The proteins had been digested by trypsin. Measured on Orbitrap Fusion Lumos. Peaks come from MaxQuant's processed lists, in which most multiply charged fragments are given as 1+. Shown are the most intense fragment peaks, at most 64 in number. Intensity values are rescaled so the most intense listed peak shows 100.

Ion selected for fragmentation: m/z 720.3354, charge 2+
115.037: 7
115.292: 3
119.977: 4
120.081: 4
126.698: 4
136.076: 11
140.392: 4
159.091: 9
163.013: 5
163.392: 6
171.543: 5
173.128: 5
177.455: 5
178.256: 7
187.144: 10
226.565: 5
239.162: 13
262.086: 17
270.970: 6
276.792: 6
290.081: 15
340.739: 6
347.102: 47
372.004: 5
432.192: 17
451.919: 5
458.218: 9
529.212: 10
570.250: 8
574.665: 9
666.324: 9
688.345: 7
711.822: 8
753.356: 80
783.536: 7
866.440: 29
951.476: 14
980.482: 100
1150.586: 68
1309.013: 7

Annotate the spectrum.
mz,ion
666.324,y5
753.356,y6 +S
866.440,y7 +I
980.482,y8 +N
1150.586,y10 +GI
290.081,b2 +C(+57.02)E
347.102,b3 +G
262.086,a2
711.822,parent-NH3 2+
120.081,F immonium
136.076,Y immonium

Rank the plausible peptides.
C(+57.02)EGINISGNFYR(+10.01) - 99%

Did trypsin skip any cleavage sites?
There are none.

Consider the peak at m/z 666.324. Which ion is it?
m/z 666.324 corresponds to y5, i.e. the last 5 residues (GNFYR), charge 1+.

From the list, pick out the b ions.
b2 and b3.